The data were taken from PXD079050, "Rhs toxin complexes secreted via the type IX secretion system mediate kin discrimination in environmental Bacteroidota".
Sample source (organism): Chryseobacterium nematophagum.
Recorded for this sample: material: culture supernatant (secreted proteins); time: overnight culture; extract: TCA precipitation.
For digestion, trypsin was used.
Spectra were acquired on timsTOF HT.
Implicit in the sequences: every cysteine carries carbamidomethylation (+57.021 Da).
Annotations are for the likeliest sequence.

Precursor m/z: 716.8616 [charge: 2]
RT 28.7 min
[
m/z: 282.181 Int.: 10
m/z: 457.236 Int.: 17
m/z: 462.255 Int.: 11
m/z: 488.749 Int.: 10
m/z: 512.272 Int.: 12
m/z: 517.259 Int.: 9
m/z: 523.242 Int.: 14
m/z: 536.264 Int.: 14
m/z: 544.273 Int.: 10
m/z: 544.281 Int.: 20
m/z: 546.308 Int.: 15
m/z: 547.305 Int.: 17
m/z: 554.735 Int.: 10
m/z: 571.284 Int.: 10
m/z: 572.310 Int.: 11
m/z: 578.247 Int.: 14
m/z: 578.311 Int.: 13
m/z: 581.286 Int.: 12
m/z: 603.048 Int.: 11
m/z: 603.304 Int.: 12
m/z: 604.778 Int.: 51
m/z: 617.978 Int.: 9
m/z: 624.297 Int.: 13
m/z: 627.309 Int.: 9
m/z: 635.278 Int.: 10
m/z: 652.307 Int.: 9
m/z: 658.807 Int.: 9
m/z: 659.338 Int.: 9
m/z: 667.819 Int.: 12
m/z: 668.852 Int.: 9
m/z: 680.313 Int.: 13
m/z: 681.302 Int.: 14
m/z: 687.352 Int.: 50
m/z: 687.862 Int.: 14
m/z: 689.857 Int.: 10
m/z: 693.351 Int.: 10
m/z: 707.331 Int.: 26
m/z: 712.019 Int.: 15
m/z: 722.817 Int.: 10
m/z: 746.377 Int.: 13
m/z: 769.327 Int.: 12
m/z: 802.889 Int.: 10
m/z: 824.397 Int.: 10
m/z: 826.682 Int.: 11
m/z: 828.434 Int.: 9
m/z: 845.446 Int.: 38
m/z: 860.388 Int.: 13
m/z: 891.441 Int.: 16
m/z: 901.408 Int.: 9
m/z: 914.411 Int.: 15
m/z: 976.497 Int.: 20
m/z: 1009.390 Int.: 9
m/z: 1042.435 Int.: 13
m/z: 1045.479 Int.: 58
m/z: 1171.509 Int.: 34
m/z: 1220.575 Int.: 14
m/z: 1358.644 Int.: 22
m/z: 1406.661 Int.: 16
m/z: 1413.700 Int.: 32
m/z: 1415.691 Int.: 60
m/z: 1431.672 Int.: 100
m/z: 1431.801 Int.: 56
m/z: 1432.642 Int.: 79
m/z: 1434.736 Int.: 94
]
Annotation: 457.236 b4 | 488.749 y8++ | 544.273 y9-H2O++ | 546.308 y4 | 658.807 y11-NH3++ | 828.434 y7-NH3 | 845.446 y7 | 976.497 y8 | 1220.575 y10
Match: VLDEMEGIENRK
ID confidence: good, 90%
Elemental formula: C59H101N17O22S
Calculated monoisotopic mass: 1431.7028 Da
Precursor error: +4.1 ppm
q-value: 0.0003
From protein: dITP/XTP pyrophosphatase (rdgB, A0A3M7L966)
Precursor neutral mass: 1431.709 Da
Stretches of unproven order: V1-L2, D3-E4, E6-I8, E9-K12